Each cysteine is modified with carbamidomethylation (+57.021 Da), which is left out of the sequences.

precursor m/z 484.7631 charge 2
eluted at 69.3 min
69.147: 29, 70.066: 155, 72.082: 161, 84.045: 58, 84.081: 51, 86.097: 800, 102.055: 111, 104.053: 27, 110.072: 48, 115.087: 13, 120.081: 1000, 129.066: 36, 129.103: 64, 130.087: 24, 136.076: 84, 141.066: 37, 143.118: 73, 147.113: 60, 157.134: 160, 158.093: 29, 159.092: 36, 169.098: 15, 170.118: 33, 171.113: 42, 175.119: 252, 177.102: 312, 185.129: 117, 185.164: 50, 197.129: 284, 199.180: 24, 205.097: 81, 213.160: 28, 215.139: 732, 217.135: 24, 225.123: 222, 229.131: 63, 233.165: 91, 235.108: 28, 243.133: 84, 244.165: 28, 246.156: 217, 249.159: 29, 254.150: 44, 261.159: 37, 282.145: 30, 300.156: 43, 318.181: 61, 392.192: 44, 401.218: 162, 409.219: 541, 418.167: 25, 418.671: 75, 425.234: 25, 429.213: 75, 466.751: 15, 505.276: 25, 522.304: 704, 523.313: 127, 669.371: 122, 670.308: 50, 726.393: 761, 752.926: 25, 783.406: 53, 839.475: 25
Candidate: ELGFLYAR (secure, 99%)
PTMs: none; Molecular formula: C46H69N11O12; Monoisotopic mass: 967.5127 Da; Precursor error: -1.1 ppm; Explained intensity: 76%; Bonds covered: 7 of 7; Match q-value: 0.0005
Peak annotations:
69.147: 29 "?", 70.066: 155 "?", 72.082: 161 "?", 84.045: 58 "imm. E-H2O", 84.081: 51 "?", 86.097: 800 "imm. L/I", 102.055: 111 "a1", 104.053: 27 "?", 110.072: 48 "?", 115.087: 13 "?", 120.081: 1000 "imm. F", 129.066: 36 "?", 129.103: 64 "?", 130.087: 24 "?", 136.076: 84 "imm. Y", 141.066: 37 "?", 143.118: 73 "int(LG-CO)", 147.113: 60 "?", 157.134: 160 "?", 158.093: 29 "y1-NH3", 159.092: 36 "?", 169.098: 15 "?", 170.118: 33 "?", 171.113: 42 "int(LG)", 175.119: 252 "y1", 177.102: 312 "int(GF-CO)", 185.129: 117 "?", 185.164: 50 "?", 197.129: 284 "?", 199.180: 24 "?", 205.097: 81 "int(GF)", 213.160: 28 "?", 215.139: 732 "a2", 217.135: 24 "?", 225.123: 222 "b2-H2O", 229.131: 63 "y2-NH3", 233.165: 91 "int(FL-CO)", 235.108: 28 "int(YA)", 243.133: 84 "b2", 244.165: 28 "?", 246.156: 217 "y2", 249.159: 29 "?", 254.150: 44 "?", 261.159: 37 "int(FL)", 282.145: 30 "b3-H2O", 300.156: 43 "b3", 318.181: 61 "int(LGF)", 392.192: 44 "y3-NH3", 401.218: 162 "?", 409.219: 541 "y3", 418.167: 25 "?", 418.671: 75 "?", 425.234: 25 "?", 429.213: 75 "b4-H2O", 466.751: 15 "?", 505.276: 25 "y4-NH3", 522.304: 704 "y4", 523.313: 127 "?", 669.371: 122 "y5", 670.308: 50 "?", 726.393: 761 "y6", 752.926: 25 "?", 783.406: 53 "?", 839.475: 25 "y7"

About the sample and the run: Material from Methylocystis hydrogenophila was analysed. The sample: strain: SC2; material: cells. The sample was digested using trypsin. For these measurements the instrument was Q Exactive.